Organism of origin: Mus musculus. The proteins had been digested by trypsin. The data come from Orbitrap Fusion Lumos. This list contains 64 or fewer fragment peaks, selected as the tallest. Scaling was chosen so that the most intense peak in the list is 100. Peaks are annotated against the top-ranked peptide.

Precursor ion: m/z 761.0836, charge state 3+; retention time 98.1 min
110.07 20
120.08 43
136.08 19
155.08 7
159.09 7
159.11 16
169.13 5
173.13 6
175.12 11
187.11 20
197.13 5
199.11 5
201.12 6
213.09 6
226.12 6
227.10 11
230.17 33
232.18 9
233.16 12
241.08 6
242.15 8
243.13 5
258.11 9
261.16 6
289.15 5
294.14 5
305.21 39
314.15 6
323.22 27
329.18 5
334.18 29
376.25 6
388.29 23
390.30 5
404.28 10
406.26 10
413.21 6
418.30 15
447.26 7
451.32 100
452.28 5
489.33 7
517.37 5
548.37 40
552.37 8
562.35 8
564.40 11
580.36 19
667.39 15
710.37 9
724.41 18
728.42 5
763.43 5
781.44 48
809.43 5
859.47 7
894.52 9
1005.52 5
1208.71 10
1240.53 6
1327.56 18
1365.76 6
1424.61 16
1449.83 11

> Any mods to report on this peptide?
Yes: a TMTpro tag on K19.

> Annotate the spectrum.
451.32: y1
580.36: y2
667.39: y3
724.41: y4
781.44: y5
894.52: y6
187.11: b2
334.18: b3
447.26: b4
859.47: b8
562.35: y2-H2O
763.43: y5-H2O
809.43: y13-H2O(2+)
159.11: a2
314.15: AQN internal
329.18: SLQ internal
413.21: AQNV internal
120.08: immonium F
305.21: cleaved tag

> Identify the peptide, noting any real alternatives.
SVFIAQNVASLQELGGSEK[+304.2071]
Conf.: 99%

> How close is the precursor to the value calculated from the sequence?
Calculated m/z: 761.0835; error: +0.2 ppm.

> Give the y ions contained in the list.
y1, y2, y3, y4, y5 and y6.

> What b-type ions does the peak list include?
b2, b3, b4 and b8.